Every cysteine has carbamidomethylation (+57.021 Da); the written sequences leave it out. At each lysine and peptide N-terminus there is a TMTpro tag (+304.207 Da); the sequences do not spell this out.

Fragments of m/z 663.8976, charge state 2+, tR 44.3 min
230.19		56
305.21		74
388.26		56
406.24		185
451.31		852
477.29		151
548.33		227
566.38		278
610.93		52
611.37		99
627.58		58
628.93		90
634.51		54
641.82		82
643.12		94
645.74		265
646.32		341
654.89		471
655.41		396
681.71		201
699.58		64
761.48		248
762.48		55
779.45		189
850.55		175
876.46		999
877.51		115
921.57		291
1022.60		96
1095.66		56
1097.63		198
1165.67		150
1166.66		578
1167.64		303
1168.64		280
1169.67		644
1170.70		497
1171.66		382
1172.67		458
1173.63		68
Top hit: TAANVDK, 0.99
Modifications: only the fixed ones
Molecular formula: C45[13C]14H101N11[15N]4O18
Error: +0.5 ppm
Bonds covered: 5 of 6
Neutral mass: 1325.781 Da
Matched peaks: 406.24 (b1) | 451.31 (y1) | 477.29 (b2) | 548.33 (b3) | 566.38 (y2) | 634.51 (a4) | 654.89 (precursor-H2O(2+)) | 761.48 (b5) | 779.45 (y4) | 850.55 (y5) | 876.46 (b6) | 877.51 (b6 isotope) | 921.57 (y6)

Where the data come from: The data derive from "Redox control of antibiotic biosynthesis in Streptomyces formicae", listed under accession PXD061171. Biological source: Streptomyces formicae. Conditions of this sample: material: whole-cell biomass; medium: SFM agar; time: 5 days growth. The digestion used trypsin. Mass spectrometer Orbitrap Eclipse, fragmentation CID. MS2 resolution: low (0.5 m/z tolerance).